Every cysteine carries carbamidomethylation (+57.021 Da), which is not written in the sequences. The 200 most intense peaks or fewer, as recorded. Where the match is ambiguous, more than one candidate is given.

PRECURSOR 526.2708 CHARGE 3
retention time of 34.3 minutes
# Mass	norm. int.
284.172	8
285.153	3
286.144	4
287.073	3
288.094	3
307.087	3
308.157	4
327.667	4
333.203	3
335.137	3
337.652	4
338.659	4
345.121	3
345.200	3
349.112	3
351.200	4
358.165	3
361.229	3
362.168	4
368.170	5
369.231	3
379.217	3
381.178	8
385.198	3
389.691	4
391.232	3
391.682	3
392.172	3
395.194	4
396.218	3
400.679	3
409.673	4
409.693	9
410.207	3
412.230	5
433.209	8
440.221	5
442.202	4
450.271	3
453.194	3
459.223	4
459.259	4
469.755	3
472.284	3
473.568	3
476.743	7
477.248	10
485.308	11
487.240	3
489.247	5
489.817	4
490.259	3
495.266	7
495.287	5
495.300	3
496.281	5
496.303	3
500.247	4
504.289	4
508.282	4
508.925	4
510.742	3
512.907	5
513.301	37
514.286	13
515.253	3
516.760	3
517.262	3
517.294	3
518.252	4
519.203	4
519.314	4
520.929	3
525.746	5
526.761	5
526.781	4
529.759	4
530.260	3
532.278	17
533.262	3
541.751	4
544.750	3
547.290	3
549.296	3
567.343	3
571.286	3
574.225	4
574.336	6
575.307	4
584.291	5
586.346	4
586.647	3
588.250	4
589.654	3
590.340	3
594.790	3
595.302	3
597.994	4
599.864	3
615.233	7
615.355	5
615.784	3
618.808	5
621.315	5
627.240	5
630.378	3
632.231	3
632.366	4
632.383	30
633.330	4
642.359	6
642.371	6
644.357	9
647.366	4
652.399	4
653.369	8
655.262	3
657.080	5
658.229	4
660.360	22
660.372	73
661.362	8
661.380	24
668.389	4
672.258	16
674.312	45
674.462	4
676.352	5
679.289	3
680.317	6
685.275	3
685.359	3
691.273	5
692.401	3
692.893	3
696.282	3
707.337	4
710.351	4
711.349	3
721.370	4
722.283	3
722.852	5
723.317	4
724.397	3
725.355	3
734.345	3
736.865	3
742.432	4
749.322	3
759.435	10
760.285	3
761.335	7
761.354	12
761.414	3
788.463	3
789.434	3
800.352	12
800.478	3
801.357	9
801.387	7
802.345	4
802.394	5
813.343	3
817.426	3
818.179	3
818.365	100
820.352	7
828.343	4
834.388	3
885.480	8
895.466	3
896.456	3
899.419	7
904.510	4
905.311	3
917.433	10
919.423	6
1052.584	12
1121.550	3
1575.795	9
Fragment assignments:
y2	284.17
y4	514.29
y5	674.31
y6	761.34
y6^2+	381.18
y7	818.37
y7^2+	409.69
y8	917.43
y8^2+	459.22
b5	513.30
b6	660.37
b7	759.44
y7-18	800.35
y7-18^2+	400.68
y8-18	899.42
b5-18	495.29
b5-17	496.28
b6-18	642.36
b9-18	885.48
b13-17^2+	707.34
a5	485.31
internal DLGF	433.21
b6 isotope	661.38
y7-18 isotope	801.36
Peptide call: KVDLGFVGSCMVHK (99%)
Chemical formula: C69H113N19O19S2
Calculated monoisotopic mass: 1575.7902 Da
Matched intensity: 38%

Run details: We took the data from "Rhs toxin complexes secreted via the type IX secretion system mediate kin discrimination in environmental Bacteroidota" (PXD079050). Species sampled: Chryseobacterium nematophagum. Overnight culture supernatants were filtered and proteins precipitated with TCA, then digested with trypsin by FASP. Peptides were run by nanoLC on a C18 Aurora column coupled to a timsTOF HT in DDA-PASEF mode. The sample: material: culture supernatant (secreted proteins); time: overnight culture; extract: TCA precipitation. Proteins were cut into peptides with trypsin. The mass spectrometer used for acquisition was timsTOF HT.